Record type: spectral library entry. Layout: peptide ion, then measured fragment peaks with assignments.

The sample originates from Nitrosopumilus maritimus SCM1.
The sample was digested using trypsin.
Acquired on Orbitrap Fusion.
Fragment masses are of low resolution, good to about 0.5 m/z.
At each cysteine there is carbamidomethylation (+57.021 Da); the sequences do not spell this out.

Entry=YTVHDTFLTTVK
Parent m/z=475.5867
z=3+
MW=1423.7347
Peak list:
1. 120.04   774 immonium F
2. 121.09   244
3. 129.15   852 y1-H2O
4. 130.11   426
5. 136.12   999 immonium Y
6. 143.07   148
7. 147.12   806 y1
8. 159.07   325
9. 173.10   263
10. 175.09   189
11. 185.17   134
12. 187.15   496
13. 192.10   155
14. 199.17   940
15. 200.10   171
16. 201.10   240
17. 217.16   194
18. 227.16   333
19. 229.13   255 y2-NH3
20. 233.17   206
21. 237.17   219 a2
22. 246.17   325 y2
23. 253.11   147
24. 260.14   184
25. 261.22   138
26. 276.19   362
27. 298.13   132
28. 389.29   331
29. 440.26   234
30. 448.32   357 y4
31. 450.24   154
32. 453.26   243
33. 460.40   280
34. 485.82   239
35. 486.26   230
36. 503.23   144
37. 504.35   137
38. 531.29   278
39. 531.80   270
40. 532.30   186
41. 540.25   142 b9(2+)
42. 543.27   258 y5-H2O
43. 544.31   153
44. 561.34   295 y5
45. 562.29   167
46. 575.31   353
47. 578.79   280
48. 579.32   144
49. 599.84   241
50. 600.29   385
51. 604.34   172
52. 604.91   444
53. 605.35   136
54. 614.41   151
55. 616.31   155 b5
56. 661.33   147
57. 688.59   155
58. 689.44   196
59. 699.39   140
60. 835.46   186
61. 836.48   167
62. 899.51   151
63. 915.46   210
64. 1085.53   225
Confidence: 99%

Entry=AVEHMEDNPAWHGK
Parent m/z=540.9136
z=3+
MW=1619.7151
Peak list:
1. 129.17   225 y1-H2O
2. 130.13   121
3. 143.17   564 a2
4. 147.14   231 y1
5. 159.07   112 immonium W
6. 167.16   201
7. 171.15   241 b2
8. 173.13   145
9. 185.17   303
10. 197.16   161
11. 201.22   177
12. 204.20   132 y2
13. 215.16   162
14. 233.16   370
15. 243.19   113
16. 249.13   127
17. 260.25   163
18. 261.14   157
19. 267.21   202
20. 285.24   110
21. 307.21   395
22. 324.23   291 y3-NH3
23. 341.30   312 y3
24. 344.20   162
25. 348.25   763 y6(2+)
26. 348.75   307
27. 397.27   121
28. 398.26   167
29. 399.26   128
30. 409.29   297 a4
31. 420.30   255
32. 427.24   263
33. 437.27   177 b4
34. 464.33   144
35. 492.33   223
36. 510.29   120 y4-NH3
37. 514.82   296
38. 523.80   145
39. 525.37   123
40. 527.34   654 y4
41. 528.31   207 y4+i
42. 532.83   113
43. 535.28   115 prec-H2O(3+)
44. 549.36   438
45. 568.30   163 b5
46. 598.39   430 y5
47. 599.39   111 y5+i
48. 620.36   585
49. 642.28   167
50. 661.35   118 y11(2+)
51. 695.44   999 y6
52. 696.44   396 y6+i
53. 697.40   264
54. 718.31   113
55. 721.43   602
56. 738.41   387
57. 739.39   209
58. 797.50   138
59. 812.36   410 b7
60. 813.35   180 b7+i
61. 822.48   959
62. 867.45   139
63. 926.40   654 b8
64. 927.43   261 b8+i
Confidence: 99%

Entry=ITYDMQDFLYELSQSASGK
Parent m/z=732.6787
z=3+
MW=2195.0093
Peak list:
1. 147.12   245 y1
2. 156.90   299
3. 159.04   234
4. 173.12   191
5. 185.11   138
6. 186.16   166 y2-H2O
7. 187.12   182 a2 or y2-NH3
8. 199.14   188
9. 204.16   148 y2
10. 215.17   210 b2
11. 216.06   147
12. 243.09   173
13. 249.19   156
14. 265.14   185
15. 268.20   154
16. 291.20   425 y3
17. 293.13   317
18. 312.23   154
19. 352.17   264
20. 362.22   147 y4
21. 449.31   242 y5
22. 494.30   169
23. 560.26   200 y6-NH3
24. 577.30   238 y6
25. 597.30   250
26. 597.87   136
27. 633.38   131
28. 646.29   153 y7-H2O or b10(2+)
29. 647.37   273
30. 650.33   170
31. 664.41   999 y7
32. 665.36   207
33. 717.53   132
34. 724.37   156 a6
35. 777.45   582 y8
36. 778.46   169 y8+i
37. 783.49   161
38. 805.40   445
39. 817.51   227
40. 826.40   200
41. 839.49   161
42. 867.39   382 b7
43. 868.45   160 b7+i
44. 869.43   133
45. 904.55   703
46. 905.49   229
47. 906.44   647 y9
48. 907.43   225 y9+i
49. 950.58   173
50. 969.42   134
51. 995.57   302
52. 996.47   242
53. 1014.40   347 b8
54. 1015.60   781
55. 1016.54   174
56. 1025.50   178 b18(2+)
57. 1069.53   667 y10
58. 1070.62   493 y10+i
59. 1099.53   146
60. 1108.59   215
61. 1109.57   157
62. 1127.49   154 b9
63. 1179.69   183
64. 1182.63   177 y11
Confidence: 99%